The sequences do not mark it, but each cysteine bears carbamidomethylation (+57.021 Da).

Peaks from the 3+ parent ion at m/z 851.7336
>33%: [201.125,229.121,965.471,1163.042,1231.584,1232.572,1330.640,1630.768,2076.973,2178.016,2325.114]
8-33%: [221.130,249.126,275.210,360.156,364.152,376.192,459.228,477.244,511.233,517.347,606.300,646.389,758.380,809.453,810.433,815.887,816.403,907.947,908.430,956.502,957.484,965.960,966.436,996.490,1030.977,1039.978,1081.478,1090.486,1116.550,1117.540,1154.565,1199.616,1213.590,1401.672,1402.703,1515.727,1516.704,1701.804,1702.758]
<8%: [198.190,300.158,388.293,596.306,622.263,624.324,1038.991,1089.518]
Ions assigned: {"y2": 275.210, "y3": 388.293, "y4": 517.347, "y5": 646.389, "y6": 809.453, "y7": 956.502, "y8": 1116.550, "y9": 1231.584, "y10": 1330.640, "y11": 1401.672, "y12": 1515.727, "y12++": 758.380, "y13": 1630.768, "y13++": 815.887, "y14": 1701.804, "y15++": 907.947, "y16++": 965.471, "y17": 2076.973, "y17++": 1038.991, "y18": 2178.016, "y18++": 1089.518, "y19": 2325.114, "y19++": 1163.042, "b2": 229.121, "b3": 376.192, "b4": 477.244, "y9-H2O": 1213.590, "b4-H2O": 459.228, "b5-H2O": 606.300, "a2": 201.125, "internal FT-CO": 221.130, "internal FT": 249.126, "internal DLA": 300.158, "internal TFD": 364.152}
Matches:
- VEFTFDLADNAVDCFYEEIKK	0.99
Chemical formula: C116H169N25O38S; Precursor error: +0.3 ppm; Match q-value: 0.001; Protein: P24-related-1, isoform A (p24-1, Q9VYT6); Location: 20-40; Species: Drosophila melanogaster; Precursor neutral mass: 2552.179 Da

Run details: The analysed material came from Drosophila melanogaster. The sample: strain: S2 cells; material: nuclear extract; extract: immunoprecipitation eluate. Proteolysis was carried out with trypsin. MS instrument: Orbitrap Fusion Lumos.